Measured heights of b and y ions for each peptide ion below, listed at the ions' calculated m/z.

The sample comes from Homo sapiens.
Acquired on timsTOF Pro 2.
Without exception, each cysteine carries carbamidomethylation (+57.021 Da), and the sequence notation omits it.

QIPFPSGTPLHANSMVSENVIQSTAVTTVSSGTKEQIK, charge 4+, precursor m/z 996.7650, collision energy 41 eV
{242.15, 999} b2
{623.83, 949} b12++
{1046.07, 771} y20++
{939.51, 763} y18++
{486.27, 757} b4
{839.42, 699} b16++
{890.49, 678} y8
{1312.68, 564} y25++
{727.38, 542} b7
{977.53, 450} y9
{803.46, 428} y7
{1154.11, 378} y22++
{1269.16, 64} y24++

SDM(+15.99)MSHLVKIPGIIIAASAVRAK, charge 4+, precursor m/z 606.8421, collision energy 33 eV
{702.43, 999} y7
{773.46, 681} y8
{353.12, 441} b6++
{544.36, 432} y5
{631.39, 424} y6
{769.91, 421} b14++
{387.24, 388} y8++
{585.37, 388} y12++
{568.17, 377} b5
{473.32, 332} y4
{374.25, 315} y3
{633.90, 312} y13++
{656.82, 304} b12++
{500.32, 301} y10++
{705.23, 296} b6
{579.79, 279} b10++
{713.37, 251} b13++
{1139.62, 246} b22++
{350.10, 237} b3
{628.31, 237} b11++
{826.45, 237} b15++
{917.39, 237} b8
{1158.56, 229} b10
{409.66, 223} b7++
{886.55, 218} y9
{861.97, 215} b16++
{1045.48, 184} b9
{351.72, 159} y7++
{1312.64, 154} b12
{804.02, 148} y16++
{1266.79, 137} y13
{818.32, 128} b7
{999.63, 120} y10

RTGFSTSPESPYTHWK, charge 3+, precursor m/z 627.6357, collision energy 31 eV
{737.36, 999} b7
{831.41, 672} y6
{572.77, 612} y9++
{416.21, 430} y6++
{1144.54, 258} y9
{918.45, 248} y7
{459.73, 229} y7++
{963.45, 228} b9
{549.28, 213} b5
{734.36, 189} y5
{571.30, 160} y4
{650.33, 156} b6
{616.29, 149} y10++
{1050.49, 144} b10
{1047.49, 130} y8
{315.18, 127} b3
{524.25, 126} y8++
{325.67, 118} b6++
{369.18, 114} b7++
{666.81, 102} y11++
{867.90, 98} b15++
{470.25, 97} y3
{333.19, 96} y2
{417.71, 95} b8++
{574.27, 92} b11++
{862.90, 89} y15++
{706.33, 87} b13++
{482.23, 70} b9++
{525.75, 66} b10++
{655.80, 66} b12++
{1147.54, 63} b11
{1231.57, 63} y10
{258.16, 61} b2
{462.25, 61} b4
{367.68, 57} y5++
{774.86, 51} b14++
{812.38, 50} y14++
{834.41, 20} b8
{1332.62, 14} y11
{286.15, 7} y4++

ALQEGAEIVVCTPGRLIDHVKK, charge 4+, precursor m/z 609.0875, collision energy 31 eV
{712.40, 999} y12++
{570.29, 894} b6
{699.33, 702} b7
{761.93, 535} y13++
{313.19, 515} b3
{511.34, 511} y4
{996.56, 511} y18++
{812.41, 460} b8
{632.38, 457} y11++
{932.53, 386} y16++
{374.28, 363} y3
{626.36, 347} y5
{1010.55, 297} b10
{581.86, 277} y10++
{868.01, 269} y15++
{811.46, 265} y14++
{499.25, 242} b5
{911.48, 207} b9
{1030.53, 156} b19++
{968.05, 35} y17++

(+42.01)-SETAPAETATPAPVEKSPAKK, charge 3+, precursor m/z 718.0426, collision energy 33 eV
{861.48, 999} y17++
{431.18, 117} b4
{947.52, 77} y19++
{896.99, 69} y18++
{576.34, 68} y11++
{360.14, 60} b3
{530.33, 39} y5
{1151.68, 38} y11
{662.39, 38} y13++
{777.43, 37} y15++
{983.59, 33} y9
{626.87, 32} y12++
{712.91, 28} y14++
{492.30, 27} y9++
{259.09, 26} b2
{812.95, 26} y16++
{443.30, 19} y4
{658.42, 17} y6
{1012.04, 15} y20++
{1252.73, 13} y12
{1169.53, 13} b12
{275.21, 12} y2
{728.31, 12} b7
{1001.44, 11} b10
{1054.63, 11} y10
{787.47, 11} y7
{527.82, 10} y10++
{900.39, 9} b9
{886.54, 8} y8
{1553.85, 7} y15
{528.23, 6} b5
{1323.76, 5} y13
{829.36, 5} b8
{599.27, 5} b6
{1424.81, 2} y14

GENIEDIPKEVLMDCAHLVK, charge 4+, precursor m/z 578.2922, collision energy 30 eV
{948.98, 999} y16++
{421.71, 951} y7++
{567.36, 928} y5
{487.23, 888} y8++
{770.40, 856} y13++
{727.39, 817} y6
{359.27, 801} y3
{1224.61, 785} b11
{884.46, 777} y15++
{543.78, 714} y9++
{301.11, 619} b3
{973.46, 539} y8
{669.35, 484} b12++
{842.42, 301} y7

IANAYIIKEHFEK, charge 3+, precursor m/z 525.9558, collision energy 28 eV
{696.37, 999} y11++
{731.89, 932} y12++
{522.30, 579} y8++
{1043.59, 544} y8
{689.33, 541} y5
{409.21, 506} y6++
{646.36, 471} b6
{639.35, 426} y10++
{560.28, 388} y4
{533.27, 375} b5
{603.83, 366} y9++
{370.21, 302} b4
{817.42, 299} y6
{465.76, 296} y7++
{423.22, 255} y3
{1206.65, 242} y9
{930.50, 232} y7
{1277.69, 181} y10
{1153.64, 99} b10

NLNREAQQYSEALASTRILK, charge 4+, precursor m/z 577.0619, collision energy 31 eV
{594.85, 999} y11++
{451.30, 947} y8++
{551.33, 850} y10++
{676.38, 729} y12++
{342.18, 678} b3
{228.13, 574} b2
{486.81, 534} y9++
{740.41, 482} y13++
{630.43, 471} y5
{826.42, 436} b7
{413.71, 419} b7++
{498.28, 396} b4
{788.50, 396} y7
{901.58, 339} y8
{972.62, 327} y9
{698.36, 224} b6
{717.46, 149} y6

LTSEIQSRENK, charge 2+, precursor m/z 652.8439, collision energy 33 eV
{261.16, 999} y2
{874.47, 650} y7
{761.39, 449} y6
{544.30, 436} b5
{1003.52, 429} y8
{633.33, 409} y5
{1090.55, 402} y9
{546.30, 268} y4
{1191.60, 215} y10
{1044.53, 168} b9
{1158.57, 67} b10

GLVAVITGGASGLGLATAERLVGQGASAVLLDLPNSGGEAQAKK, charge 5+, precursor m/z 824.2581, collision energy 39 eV
{341.22, 999} b4
{1056.06, 628} y22++
{820.45, 367} y16++
{543.78, 341} y11++
{788.43, 324} y8
{654.42, 310} b7
{1086.55, 310} y11
{770.92, 264} y15++
{600.32, 261} y12++
{983.55, 254} b12
{545.34, 252} y5
{1204.17, 252} b27++
{440.29, 247} b5
{899.49, 243} y18++
{963.52, 233} y20++
{553.37, 231} b6
{875.46, 229} y9
{714.38, 226} y14++
{898.01, 219} b20++
{270.18, 210} b3
{855.97, 201} y17++
{926.53, 198} b11
{1105.59, 198} y23++
{731.40, 196} y7
{711.44, 184} b8
{674.38, 182} y6
{1427.75, 177} y14
{768.46, 161} b9
{839.50, 156} b10
{495.25, 142} y10++
{657.84, 142} y13++
{1027.55, 140} y21++
{989.50, 131} y10
{954.55, 119} b21++
{1125.13, 117} b25++
{1096.62, 110} b24++
{1314.66, 103} y13
{1199.64, 89} y12
{1153.66, 28} b14

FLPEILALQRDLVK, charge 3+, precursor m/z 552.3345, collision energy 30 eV
{697.92, 999} y12++
{649.40, 668} y11++
{584.87, 597} y10++
{871.54, 319} y7
{1055.66, 254} y9
{942.57, 219} y8

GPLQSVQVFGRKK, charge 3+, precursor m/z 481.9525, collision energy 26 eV
{635.40, 999} y5
{645.39, 973} y11++
{524.82, 939} y9++
{588.85, 914} y10++
{734.47, 781} y6
{862.53, 352} y7
{488.33, 247} y4
{396.22, 212} b4
{431.77, 196} y7++
{318.20, 179} y5++
{481.30, 169} y8++
{268.17, 162} b3
{582.32, 147} b6
{1048.63, 144} y9
{649.37, 136} b12++
{483.26, 129} b5
{693.91, 117} y12++
{275.21, 110} y2
{367.74, 105} y6++
{961.59, 95} y8
{585.32, 92} b11++
{431.31, 83} y3
{710.38, 82} b7
{809.45, 79} b8
{1176.68, 24} y10
{1013.54, 19} b10